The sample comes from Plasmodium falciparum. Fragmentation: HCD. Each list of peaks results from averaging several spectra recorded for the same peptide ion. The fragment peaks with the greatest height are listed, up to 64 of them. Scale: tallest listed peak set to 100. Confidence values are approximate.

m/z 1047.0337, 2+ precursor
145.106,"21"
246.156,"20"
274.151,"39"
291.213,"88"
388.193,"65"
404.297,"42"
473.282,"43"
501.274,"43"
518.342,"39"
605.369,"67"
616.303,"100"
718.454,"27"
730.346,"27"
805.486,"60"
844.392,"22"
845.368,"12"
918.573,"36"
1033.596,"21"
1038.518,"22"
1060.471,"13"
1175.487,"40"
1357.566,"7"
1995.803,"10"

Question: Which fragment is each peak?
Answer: 291.213 [y1], 404.297 [y2], 518.342 [y3], 605.369 [y4], 718.454 [y5], 805.486 [y6], 918.573 [y7], 1033.596 [y8], 274.151 [b1], 388.193 [b2], 501.274 [b3], 616.303 [b4], 730.346 [b5], 844.392 [b6], 1175.487 [b9], 246.156 [a1], 473.282 [a3], 1038.518 [p-NH3++], 145.106 [cleaved tag]

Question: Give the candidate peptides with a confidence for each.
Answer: (itraq4)-ENLDNNSEDISLSNIK(itraq4)
Reliability: 99%
Alternative assignments: -

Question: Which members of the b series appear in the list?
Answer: b1, b2, b3, b4, b5, b6 and b9.

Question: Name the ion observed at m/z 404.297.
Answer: You are looking at y2 at m/z 404.297, which corresponds to the last 2 residues (IK), charge 1+.

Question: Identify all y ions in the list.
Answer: y1, y2, y3, y4, y5, y6, y7 and y8.